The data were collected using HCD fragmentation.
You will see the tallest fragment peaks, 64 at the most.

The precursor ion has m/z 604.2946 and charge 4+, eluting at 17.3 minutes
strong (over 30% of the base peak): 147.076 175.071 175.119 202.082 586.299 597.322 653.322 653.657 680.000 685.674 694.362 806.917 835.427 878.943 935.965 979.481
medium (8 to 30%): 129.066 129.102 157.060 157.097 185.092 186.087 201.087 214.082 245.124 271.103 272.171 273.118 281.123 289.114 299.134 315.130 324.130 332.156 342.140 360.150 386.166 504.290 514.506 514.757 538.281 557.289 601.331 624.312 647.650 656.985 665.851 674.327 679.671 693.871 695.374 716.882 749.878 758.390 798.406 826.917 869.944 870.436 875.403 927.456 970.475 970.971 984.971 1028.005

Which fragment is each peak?
y1 +R = 175.119, y5 = 601.331, y8²⁺ +IHR = 504.290, y10²⁺ +GE = 597.322, y11²⁺ +H = 665.851, y12²⁺ +G = 694.362, y13²⁺ +Q = 758.390, y14²⁺ +P = 806.917, y14³⁺ = 538.281, y15²⁺ +G = 835.427, y15³⁺ = 557.289, y16²⁺ +S = 878.943, y16³⁺ = 586.299, y17²⁺ +N = 935.965, y17³⁺ = 624.312, y18²⁺ +S = 979.481, y18³⁺ = 653.322, y19²⁺ +P = 1028.005, y19³⁺ = 685.674, b2 +SS = 175.071, b4 +GG = 289.114, b5 +A = 360.150, y13-NH3²⁺ = 749.878, y14-NH3²⁺ = 798.406, y15-NH3²⁺ = 826.917, y16-H2O²⁺ = 869.944, y16-NH3²⁺ = 870.436, y17-NH3²⁺ = 927.456, y18-H2O²⁺ = 970.475, y18-NH3²⁺ = 970.971, b2-H2O = 157.060, b3-H2O = 214.082, b4-H2O = 271.103, b5-H2O = 342.140, a2 = 147.076, a5 = 332.156, internal GA = 129.066, internal PS-CO = 157.097, internal PS = 185.092, internal QG = 186.087, internal SN = 202.082, internal SGGA = 273.118, internal PSN-H2O = 281.123, internal PSN = 299.134, internal HGE = 324.130, internal PSNS = 386.166, y18³⁺ isotope = 653.657

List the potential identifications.
SSGGAPSNSGPQGHGEIHRVPTQ[+0.9840]R (confidence 0.99)

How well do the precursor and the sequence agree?
theoretical_mz=604.2944; error=+0.4 ppm.

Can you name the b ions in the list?
b2, b4 and b5.

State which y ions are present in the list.
y1, y5, y8, y10, y11, y12, y13, y14, y15, y16, y17, y18 and y19.